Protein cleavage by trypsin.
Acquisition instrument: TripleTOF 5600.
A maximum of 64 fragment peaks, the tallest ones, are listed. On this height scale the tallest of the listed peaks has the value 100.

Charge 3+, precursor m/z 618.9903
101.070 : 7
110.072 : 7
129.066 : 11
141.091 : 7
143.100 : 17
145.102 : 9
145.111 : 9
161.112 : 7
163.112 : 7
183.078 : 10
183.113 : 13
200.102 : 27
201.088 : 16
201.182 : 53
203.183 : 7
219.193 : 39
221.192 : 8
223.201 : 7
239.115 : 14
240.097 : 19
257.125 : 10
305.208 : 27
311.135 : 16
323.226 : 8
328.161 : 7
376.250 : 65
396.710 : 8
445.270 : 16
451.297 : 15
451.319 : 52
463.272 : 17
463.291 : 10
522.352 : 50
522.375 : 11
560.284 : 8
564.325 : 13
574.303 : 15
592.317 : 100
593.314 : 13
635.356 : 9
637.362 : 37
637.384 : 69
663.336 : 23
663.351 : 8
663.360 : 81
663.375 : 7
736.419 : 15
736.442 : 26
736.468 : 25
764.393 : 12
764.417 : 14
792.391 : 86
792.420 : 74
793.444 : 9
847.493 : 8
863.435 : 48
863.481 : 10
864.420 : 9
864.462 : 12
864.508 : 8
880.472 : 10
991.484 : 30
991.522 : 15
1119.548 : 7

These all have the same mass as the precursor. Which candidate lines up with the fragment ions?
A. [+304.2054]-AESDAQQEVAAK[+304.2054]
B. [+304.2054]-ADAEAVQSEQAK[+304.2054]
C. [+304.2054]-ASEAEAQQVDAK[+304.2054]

[+304.2054]-ASEAEAQQVDAK[+304.2054], choice C.

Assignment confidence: near certain, 99%
Identified fragments: b3+ 592.317; b5+ 792.391; b4+ 663.360; y3+ 637.384; b1+ 376.250; y1+ 451.319; y2+ 522.352; b6+ 863.435; b7+ 991.484; internal AQ 200.102; whole tag 305.208; y4+ 736.442; internal EA 201.088; b2-H2O+ 445.270; b3-H2O+ 574.303; b3+ M+1 593.314; a3+ 564.325; internal QQ 257.125; internal EA-H2O 183.078; b2+ 463.291; a4+ 635.356; y5-NH3+ 847.493; y5+ 864.508; imm Q 101.070; internal AQQ 328.161; b8+ 1119.548